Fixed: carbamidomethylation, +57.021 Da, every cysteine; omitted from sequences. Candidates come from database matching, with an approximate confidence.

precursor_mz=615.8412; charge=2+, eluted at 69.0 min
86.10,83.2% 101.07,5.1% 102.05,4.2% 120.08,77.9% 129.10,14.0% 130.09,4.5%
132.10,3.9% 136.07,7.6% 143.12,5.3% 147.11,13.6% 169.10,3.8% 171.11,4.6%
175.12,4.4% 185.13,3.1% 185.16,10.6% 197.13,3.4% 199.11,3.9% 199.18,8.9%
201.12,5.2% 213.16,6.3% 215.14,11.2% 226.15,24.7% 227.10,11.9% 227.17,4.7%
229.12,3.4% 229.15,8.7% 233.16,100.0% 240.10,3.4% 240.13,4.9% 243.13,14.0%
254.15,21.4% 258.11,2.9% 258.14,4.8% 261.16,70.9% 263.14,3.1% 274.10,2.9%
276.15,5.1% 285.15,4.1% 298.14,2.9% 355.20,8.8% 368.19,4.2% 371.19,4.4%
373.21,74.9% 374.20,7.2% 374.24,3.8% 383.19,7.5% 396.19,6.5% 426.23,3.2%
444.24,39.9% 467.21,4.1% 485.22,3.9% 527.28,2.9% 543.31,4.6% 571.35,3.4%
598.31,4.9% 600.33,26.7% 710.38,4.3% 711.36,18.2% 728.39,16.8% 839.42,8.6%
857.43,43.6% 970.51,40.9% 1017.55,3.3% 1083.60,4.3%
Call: FLIEQGVAPEK
Confidence: firm
Formula: C57H91N13O17
Monoisotopic mass: 1229.6656 Da
Termini: one end was not made by the enzyme
Residues the ladder does not order: none
Marked peaks:
mz,ion
86.10,Imm-L/I
101.07,Imm-Q
102.05,Imm-E
120.08,Imm-F
129.10,y1-H2O
130.09,y1-NH3
143.12,int. VA-CO
147.11,y1
169.10,int. AP
171.11,int. VA
199.11,int. PE-CO
199.18,int. LI-CO
215.14,int. IE-CO
227.10,int. PE
227.17,int. LI
233.16,a2
240.10,int. EQ-H2O
243.13,int. IE
258.11,int. EQ
258.14,y2-H2O
261.16,b2
276.15,y2
285.15,int. QGV
298.14,int. APE
355.20,y3-H2O
371.19,int. IEQ
373.21,y3
374.24,b3
426.23,y4-H2O
444.24,y4
543.31,y5
600.33,y6
710.38,y7-H2O
711.36,y7-NH3
728.39,y7
839.42,y8-H2O
857.43,y8
970.51,y9
1083.60,y10

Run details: For digestion, trypsin was used. Acquisition: HCD on Q Exactive Plus.